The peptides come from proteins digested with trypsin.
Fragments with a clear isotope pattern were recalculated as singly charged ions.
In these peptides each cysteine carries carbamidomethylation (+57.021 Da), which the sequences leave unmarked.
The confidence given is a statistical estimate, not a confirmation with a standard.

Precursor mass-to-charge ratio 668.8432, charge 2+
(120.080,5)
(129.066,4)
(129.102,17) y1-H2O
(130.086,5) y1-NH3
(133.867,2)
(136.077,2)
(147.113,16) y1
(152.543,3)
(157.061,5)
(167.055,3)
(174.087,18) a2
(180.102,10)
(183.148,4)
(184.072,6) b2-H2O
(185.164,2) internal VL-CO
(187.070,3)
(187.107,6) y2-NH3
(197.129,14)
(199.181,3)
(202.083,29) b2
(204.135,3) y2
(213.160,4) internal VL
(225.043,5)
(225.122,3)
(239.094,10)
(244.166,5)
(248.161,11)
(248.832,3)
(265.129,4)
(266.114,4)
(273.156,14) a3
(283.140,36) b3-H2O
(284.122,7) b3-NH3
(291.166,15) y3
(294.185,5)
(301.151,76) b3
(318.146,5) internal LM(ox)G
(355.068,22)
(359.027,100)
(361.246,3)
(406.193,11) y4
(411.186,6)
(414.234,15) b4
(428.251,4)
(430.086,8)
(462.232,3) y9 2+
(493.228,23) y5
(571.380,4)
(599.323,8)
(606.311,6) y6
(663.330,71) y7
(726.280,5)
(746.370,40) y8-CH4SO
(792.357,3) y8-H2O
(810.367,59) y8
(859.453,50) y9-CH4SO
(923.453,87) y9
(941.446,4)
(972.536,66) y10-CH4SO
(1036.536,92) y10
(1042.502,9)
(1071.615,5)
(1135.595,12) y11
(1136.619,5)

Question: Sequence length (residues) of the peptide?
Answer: A total of 13 residues.

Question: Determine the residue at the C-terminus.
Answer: That is lysine (K).

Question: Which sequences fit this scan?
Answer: NSVLLM(ox)GLSDSGK, almost certain

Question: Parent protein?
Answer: Signal recognition particle receptor subunit beta (LOC113498464, A0A7E5W0W9, Trichoplusia ni), residues 48 to 60.

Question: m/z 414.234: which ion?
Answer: m/z 414.234 is identified as b4, representing the first 4 residues (NSVL), charge 1+.

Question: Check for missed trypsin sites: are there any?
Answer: Zero missed sites.